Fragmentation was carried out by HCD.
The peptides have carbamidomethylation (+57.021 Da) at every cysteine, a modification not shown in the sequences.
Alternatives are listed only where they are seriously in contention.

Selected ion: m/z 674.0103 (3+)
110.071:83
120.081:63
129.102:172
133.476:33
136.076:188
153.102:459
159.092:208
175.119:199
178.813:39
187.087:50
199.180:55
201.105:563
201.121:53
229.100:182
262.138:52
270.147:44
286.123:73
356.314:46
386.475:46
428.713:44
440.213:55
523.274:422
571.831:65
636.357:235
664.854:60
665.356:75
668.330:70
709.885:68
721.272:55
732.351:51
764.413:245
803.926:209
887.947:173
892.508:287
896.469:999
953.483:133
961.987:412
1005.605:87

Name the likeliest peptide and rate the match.
1. PMGQTSFEHLKQLPNHR: confident

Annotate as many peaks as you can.
* 896.469 = y15(2+)
* 201.105 = a2
* 523.274 = y4
* 961.987 = y16(2+)
* 892.508 = y7
* 764.413 = y6
* 636.357 = y5
* 803.926 = y13(2+)
* 175.119 = y1
* 229.100 = b2
* 887.947 = y15-NH3(2+)
* 110.071 = imm. H
* 286.123 = b3
* 668.330 = precursor-NH3(3+)
* 709.885 = y11(2+)
* 571.831 = y9(2+)
* 120.081 = imm. F
* 262.138 = y4(2+)